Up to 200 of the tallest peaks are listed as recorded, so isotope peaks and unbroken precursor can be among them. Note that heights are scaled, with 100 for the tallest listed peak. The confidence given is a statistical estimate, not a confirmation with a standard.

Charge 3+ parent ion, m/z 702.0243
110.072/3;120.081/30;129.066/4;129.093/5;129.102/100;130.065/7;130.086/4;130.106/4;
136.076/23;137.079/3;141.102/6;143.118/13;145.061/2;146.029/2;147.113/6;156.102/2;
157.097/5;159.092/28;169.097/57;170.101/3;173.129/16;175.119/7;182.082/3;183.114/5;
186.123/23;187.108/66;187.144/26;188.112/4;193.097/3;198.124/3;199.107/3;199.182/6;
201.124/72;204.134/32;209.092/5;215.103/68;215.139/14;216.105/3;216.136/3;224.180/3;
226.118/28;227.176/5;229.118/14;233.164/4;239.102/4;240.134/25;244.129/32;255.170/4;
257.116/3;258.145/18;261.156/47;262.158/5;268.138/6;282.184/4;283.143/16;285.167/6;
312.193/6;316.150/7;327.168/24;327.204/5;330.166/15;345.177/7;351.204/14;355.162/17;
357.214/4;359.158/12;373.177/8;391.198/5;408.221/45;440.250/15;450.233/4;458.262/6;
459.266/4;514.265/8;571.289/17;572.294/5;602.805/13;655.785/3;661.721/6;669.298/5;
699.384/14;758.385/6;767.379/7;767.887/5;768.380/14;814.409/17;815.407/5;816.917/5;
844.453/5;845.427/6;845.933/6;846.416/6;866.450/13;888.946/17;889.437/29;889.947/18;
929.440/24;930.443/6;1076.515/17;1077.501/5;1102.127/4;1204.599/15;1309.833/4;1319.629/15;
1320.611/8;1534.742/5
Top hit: VDISGVTLDKFDDK(+57.02)YFGK, tentative; else VDISGVTLDKFDDKYFGK(+57.02), doubtful; else VDISGVTLDKFDD(+57.02)KYFGK, doubtful
Neutral mass: 2103.051 Da
Ion assignments for the leading candidate: 129.102 is y1-H2O, 215.103 is b2, 187.108 is a2, 244.129 is int(SGV), 204.134 is y2, 120.081 is immonium F, 226.118 is int(SGV-H2O), 240.134 is int(ISG-H2O), 929.440 is y7, 186.123 is y2-H2O, 136.076 is immonium Y, 258.145 is int(ISG), 1076.515 is y8, 888.946 is y15 2+, 814.409 is y6, 1204.599 is y9, 330.166 is int(TLD), 1319.629 is y10, 699.384 is y5, 351.204 is y3, 602.805 is y9 2+, 514.265 is y4, 345.177 is int(SGVT), 316.150 is int(DIS), 767.379 is y12 2+, 147.113 is y1, 845.427 is y14 2+, 458.262 is int(TLDK), 930.443 is y7 iso1, 845.933 is y14 2+ iso1, 758.385 is y12-H2O 2+, 767.887 is y12 2+ iso1, 816.917 is y13 2+, 815.407 is y6 iso1, 391.198 is int(DKF), 357.214 is int(LDK), 459.266 is int(TLDK) iso1, 188.112 is a2 iso1, 130.086 is y1-NH3, 130.106 is y1-H2O iso1, 216.105 is b2 iso1, 137.079 is immonium Y iso1

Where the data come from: Derived from Arabidopsis thaliana. The study examines how abscisic acid signalling regulates mRNA translation efficiency in Arabidopsis through the RNA-binding proteins GRP7 and GRP8. In this proteomics part, FLAG-tagged ribosomal protein eL18 was immunoprecipitated from transgenic seedlings to identify ribosome-associated proteins, with wild-type Col-0 seedlings as the negative control. Proteins were subjected to digestion with trypsin. Frag. method: HCD.